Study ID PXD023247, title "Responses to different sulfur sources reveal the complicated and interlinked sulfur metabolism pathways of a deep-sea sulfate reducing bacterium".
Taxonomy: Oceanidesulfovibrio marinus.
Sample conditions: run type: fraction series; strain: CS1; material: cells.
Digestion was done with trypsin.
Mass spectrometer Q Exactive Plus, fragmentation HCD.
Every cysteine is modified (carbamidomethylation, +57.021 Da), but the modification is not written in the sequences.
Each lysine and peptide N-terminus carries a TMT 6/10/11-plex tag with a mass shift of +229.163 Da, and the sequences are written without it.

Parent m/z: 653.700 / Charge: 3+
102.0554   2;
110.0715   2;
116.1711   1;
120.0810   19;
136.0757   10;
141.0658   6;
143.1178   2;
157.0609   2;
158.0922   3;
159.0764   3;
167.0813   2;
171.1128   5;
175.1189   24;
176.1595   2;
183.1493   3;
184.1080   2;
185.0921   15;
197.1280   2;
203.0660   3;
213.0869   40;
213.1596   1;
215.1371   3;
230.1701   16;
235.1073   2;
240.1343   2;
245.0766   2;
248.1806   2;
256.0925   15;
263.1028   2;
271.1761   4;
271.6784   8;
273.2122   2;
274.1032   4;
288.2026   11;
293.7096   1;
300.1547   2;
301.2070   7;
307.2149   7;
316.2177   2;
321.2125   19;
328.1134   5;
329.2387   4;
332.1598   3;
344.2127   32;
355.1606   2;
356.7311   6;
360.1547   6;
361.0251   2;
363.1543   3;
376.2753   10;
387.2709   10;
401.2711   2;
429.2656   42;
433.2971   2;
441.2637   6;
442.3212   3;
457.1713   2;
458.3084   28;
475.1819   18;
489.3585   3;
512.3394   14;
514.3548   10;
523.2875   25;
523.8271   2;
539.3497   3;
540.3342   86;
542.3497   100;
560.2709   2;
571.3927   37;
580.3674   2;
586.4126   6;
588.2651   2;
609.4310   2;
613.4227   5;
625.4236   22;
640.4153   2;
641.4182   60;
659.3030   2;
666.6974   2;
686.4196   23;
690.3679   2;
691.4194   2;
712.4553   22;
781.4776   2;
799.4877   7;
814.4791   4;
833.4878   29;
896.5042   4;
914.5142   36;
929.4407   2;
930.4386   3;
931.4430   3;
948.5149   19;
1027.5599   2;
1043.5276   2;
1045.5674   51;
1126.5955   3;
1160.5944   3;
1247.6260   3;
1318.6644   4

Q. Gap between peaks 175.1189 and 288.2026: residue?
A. The distance between the peaks is 113.0837, which fits the residue mass of leucine or isoleucine (L/I), 113.0841.

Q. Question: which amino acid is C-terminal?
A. Arginine, written R.

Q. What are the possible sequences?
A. AQLVASDPDFDIAVLR [firm, 99%]

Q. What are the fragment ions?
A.
mz,ion
120.08,Imm-F
141.07,int AS-H2O
143.12,int VA-CO
158.09,y1-NH3
159.08,int AS
171.11,int VA
175.12,y1
185.09,int DP-CO
203.07,int SD
213.09,int DP
213.16,int LV
230.17,whole tag
235.11,int DF-CO
256.09,int ASD-H2O
263.10,int DF
271.18,y2-NH3
273.21,a1
274.10,int ASD
288.20,y2
300.15,int DIA
301.21,b1
328.11,int DPD
360.15,int PDF
387.27,y3
401.27,a2
429.27,b2
458.31,y4
475.18,int DPDF
514.35,a3
523.29,y9 2+
542.35,b3
571.39,y5
588.27,int PDFDI
613.42,a4
641.42,b4
659.30,int PDFDIA
686.42,y6
712.46,b5
781.48,b6-H2O
799.49,b6
833.49,y7
896.50,b7-H2O
914.51,b7
948.51,y8
1027.56,y9-H2O
1045.57,y9
1126.60,b9
1160.59,y10
1247.63,y11
1318.66,y12

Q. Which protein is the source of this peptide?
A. PDZ domain-containing protein (DQK91_19630, A0A6P1ZAZ1), residues 138 to 153.

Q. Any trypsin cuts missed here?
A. None were missed.